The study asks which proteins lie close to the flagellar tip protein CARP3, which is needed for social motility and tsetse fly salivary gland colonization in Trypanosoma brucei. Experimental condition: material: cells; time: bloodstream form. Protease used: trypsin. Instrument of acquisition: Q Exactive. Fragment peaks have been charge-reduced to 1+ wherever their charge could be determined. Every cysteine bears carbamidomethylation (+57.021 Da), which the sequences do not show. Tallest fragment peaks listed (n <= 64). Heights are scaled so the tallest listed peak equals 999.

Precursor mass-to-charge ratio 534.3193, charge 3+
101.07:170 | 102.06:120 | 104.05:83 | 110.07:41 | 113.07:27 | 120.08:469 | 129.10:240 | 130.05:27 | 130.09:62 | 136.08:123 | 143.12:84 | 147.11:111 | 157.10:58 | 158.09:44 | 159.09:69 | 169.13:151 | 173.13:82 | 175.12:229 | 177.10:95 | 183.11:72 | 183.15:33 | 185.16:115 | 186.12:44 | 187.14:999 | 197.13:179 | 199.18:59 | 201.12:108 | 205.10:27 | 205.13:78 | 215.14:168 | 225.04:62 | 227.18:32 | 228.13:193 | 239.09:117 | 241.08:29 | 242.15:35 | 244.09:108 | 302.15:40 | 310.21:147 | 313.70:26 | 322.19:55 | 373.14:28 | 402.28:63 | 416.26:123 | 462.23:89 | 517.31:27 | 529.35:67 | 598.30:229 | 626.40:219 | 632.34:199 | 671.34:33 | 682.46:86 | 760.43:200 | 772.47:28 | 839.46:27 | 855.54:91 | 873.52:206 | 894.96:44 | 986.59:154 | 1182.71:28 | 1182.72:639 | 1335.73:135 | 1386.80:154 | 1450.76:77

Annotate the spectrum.
- y1, 147.11
- y6, 462.23
- y8, 632.34
- y9, 760.43
- y10, 873.52
- y11, 986.59
- y13, 1182.72
- y15, 1386.80
- b2, 215.14
- y1-H2O, 129.10
- y1-NH3, 130.09
- y2-H2O, 186.12
- b2-H2O, 197.13
- a2, 187.14
- int. GF-CO, 177.10
- int. LI-CO, 199.18
- int. GF, 205.10
- int. LI, 227.18
- int. GFP, 302.15
- int. PVL, 310.21
- imm. F, 120.08

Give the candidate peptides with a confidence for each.
TIGFPVLIKAVSGGGGK, probability 99%